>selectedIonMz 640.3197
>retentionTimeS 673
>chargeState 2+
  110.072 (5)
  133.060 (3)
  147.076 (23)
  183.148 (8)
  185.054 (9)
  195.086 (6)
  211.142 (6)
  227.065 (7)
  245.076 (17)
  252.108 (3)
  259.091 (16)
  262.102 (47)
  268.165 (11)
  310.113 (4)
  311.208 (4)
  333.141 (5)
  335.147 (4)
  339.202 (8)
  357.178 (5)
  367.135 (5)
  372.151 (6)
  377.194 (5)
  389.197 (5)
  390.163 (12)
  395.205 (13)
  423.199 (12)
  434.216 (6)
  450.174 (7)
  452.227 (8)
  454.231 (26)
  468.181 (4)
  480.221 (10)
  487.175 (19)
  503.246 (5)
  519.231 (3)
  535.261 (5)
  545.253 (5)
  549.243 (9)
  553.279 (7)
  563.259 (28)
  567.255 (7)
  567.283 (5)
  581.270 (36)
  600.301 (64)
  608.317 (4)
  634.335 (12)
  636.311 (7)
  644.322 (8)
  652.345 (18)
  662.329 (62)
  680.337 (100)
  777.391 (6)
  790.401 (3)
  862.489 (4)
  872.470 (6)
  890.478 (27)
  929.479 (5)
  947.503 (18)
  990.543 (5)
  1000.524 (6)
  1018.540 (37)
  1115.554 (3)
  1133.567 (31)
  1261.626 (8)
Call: LDGHGTVPLGADQ [very strong]
Modified residues: none; Elemental formula: C54H86N16O20; Mass error: +3.4 ppm; Bonds covered: 9 of 12; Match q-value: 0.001; Protein match: Phospholipid-transporting ATPase IA (ATP8A1, Q9Y2Q0); Protein positions: 237-249; Protein's organism: Homo sapiens; Neutral mass: 1278.625 Da; Residues whose order the peaks leave open: L1-H4
What each peak is:
110.072 immonium H
147.076 y(1)
195.086 internal GH
245.076 y(2)-NH3
252.108 internal GHG
262.102 y(2)
268.165 internal PLG
310.113 internal DGH
333.141 y(3)
339.202 internal PLGA
357.178 internal LGAD
367.135 internal DGHG
372.151 y(4)-H2O
389.197 b(8)^2+
390.163 y(4)
395.205 a(4)
423.199 b(4)
452.227 a(5)
454.231 internal PLGAD
480.221 b(5)
503.246 y(5)
563.259 b(6)-H2O
567.283 b(12)^2+
581.270 b(6)
600.301 y(6)
652.345 a(7)
662.329 b(7)-H2O
680.337 b(7)
777.391 b(8)
872.470 b(9)-H2O
890.478 b(9)
929.479 b(10)-H2O
947.503 b(10)
990.543 a(11)
1000.524 b(11)-H2O
1018.540 b(11)
1115.554 b(12)-H2O
1133.567 b(12)

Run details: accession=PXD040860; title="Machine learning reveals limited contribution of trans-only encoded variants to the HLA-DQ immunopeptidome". Organism: Homo sapiens. HLA-DQ-bound peptides were purified with an HLA-DQ-specific antibody from 16 HLA-homozygous B lymphoblastoid cell lines covering 14 frequent HLA-DQ molecules. The data were used to train and evaluate a peptide presentation predictor and to test whether trans-only HLA-DQ alpha/beta variants contribute to the HLA-DQ immunopeptidome. Each cell line's eluate was fractionated by reversed-phase HPLC, and each fraction was run separately. Conditions of this sample: run type: fraction series; strain: IHW09090; material: HLA-homozygous B lymphoblastoid cells; medium: RPMI with 15% fetal bovine serum and sodium pyruvate; extract: HLA-DQ-bound peptides (SPVL3 antibody affinity eluate); fraction: RP-HPLC fraction 17. Peptides analyzed as is, no protease digest. Analysis was carried out on TripleTOF 5600.